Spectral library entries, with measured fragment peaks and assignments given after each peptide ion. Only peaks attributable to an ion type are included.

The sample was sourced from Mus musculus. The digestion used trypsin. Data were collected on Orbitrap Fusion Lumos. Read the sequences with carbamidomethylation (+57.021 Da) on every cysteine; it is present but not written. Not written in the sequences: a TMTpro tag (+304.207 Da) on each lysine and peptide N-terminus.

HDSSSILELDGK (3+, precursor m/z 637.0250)
  102.056 ... 167 = immonium E
  110.072 ... 748 = immonium H
  279.156 ... 274 = b2++
  305.217 ... 249 = intact tag
  322.672 ... 338 = b3++
  357.183 ... 338 = b4-H2O++
  366.189 ... 292 = b4++
  400.698 ... 999 = b5-H2O++
  409.703 ... 397 = b5++
  414.282 ... 82 = a1
  442.274 ... 102 = b1
  451.325 ... 581 = y1
  457.242 ... 172 = b6-H2O++
  508.347 ... 449 = y2
  557.303 ... 206 = b2
  623.369 ... 570 = y3
  644.337 ... 86 = b3
  713.356 ... 87 = b4-H2O
  731.379 ... 116 = b4
  736.446 ... 206 = y4
  800.390 ... 331 = b5-H2O
  818.400 ... 297 = b5
  865.488 ... 101 = y5
  913.487 ... 79 = b6-H2O
  931.487 ... 138 = b6
Estimated probability: 99%

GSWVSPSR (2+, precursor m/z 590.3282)
  112.088 ... 201 = immonium R-NH3
  158.092 ... 246 = y1-NH3
  159.092 ... 256 = immonium W
  175.120 ... 999 = y1
  245.125 ... 221 = y2-NH3
  305.216 ... 441 = intact tag
  342.179 ... 672 = y3-NH3
  359.205 ... 355 = y3
  362.234 ... 114 = b1
  429.212 ... 312 = y4-NH3
  446.236 ... 273 = y4
  449.270 ... 311 = b2
  607.354 ... 287 = a3
  617.341 ... 143 = b3-H2O
  635.349 ... 720 = b3
  731.381 ... 168 = y6
  734.419 ... 358 = b4
  803.430 ... 105 = b5-H2O
  821.455 ... 272 = b5
Estimated probability: 99%

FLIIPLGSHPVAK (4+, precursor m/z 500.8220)
  110.072 ... 179 = immonium H
  120.081 ... 999 = immonium F
  268.166 ... 32 = PLG internal
  282.121 ... 24 = GSH internal
  305.216 ... 139 = intact tag
  355.199 ... 23 = PLGS internal
  424.290 ... 40 = a1
  451.324 ... 114 = y1
  452.283 ... 202 = b1
  522.357 ... 146 = y2
  537.375 ... 39 = a2
  565.368 ... 391 = b2
  605.371 ... 56 = y9++
  621.436 ... 30 = y3
  650.463 ... 25 = a3
  678.453 ... 236 = b3
  718.481 ... 247 = y4
Estimated probability: 99%